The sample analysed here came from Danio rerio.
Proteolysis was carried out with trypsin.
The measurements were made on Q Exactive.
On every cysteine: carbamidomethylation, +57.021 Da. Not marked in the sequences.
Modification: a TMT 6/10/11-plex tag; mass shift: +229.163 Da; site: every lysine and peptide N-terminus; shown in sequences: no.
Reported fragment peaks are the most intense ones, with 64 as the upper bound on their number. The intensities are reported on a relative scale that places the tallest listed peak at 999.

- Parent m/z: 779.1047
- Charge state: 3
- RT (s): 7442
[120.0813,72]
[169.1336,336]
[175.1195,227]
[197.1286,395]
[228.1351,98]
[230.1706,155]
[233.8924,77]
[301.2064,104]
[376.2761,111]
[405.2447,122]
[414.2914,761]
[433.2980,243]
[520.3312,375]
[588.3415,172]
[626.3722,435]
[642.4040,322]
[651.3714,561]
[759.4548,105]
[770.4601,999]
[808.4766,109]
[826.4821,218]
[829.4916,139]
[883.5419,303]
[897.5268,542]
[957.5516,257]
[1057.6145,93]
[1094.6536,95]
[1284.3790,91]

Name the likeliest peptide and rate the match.
LALDQINQAFDLIMSGK (99%)

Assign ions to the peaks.
376.2761: y1 +K
433.2980: y2 +G
520.3312: y3 +S
651.3714: y4 +M
414.2914: b2 +LA
642.4040: b4 +LD
770.4601: b5 +Q
883.5419: b6 +I
228.1351: int. IN
120.0813: immonium F
230.1706: whole tag

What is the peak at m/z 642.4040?
The signal at m/z 642.4040 is annotated b4: the first 4 residues (LALD), charge 1+.

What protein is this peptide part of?
Alcohol dehydrogenase class-3-like isoform X1 (adh5l, A0AC58H5T9), residues 356 to 372.

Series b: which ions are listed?
b2, b4, b5 and b6.

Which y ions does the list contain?
y1, y2, y3 and y4.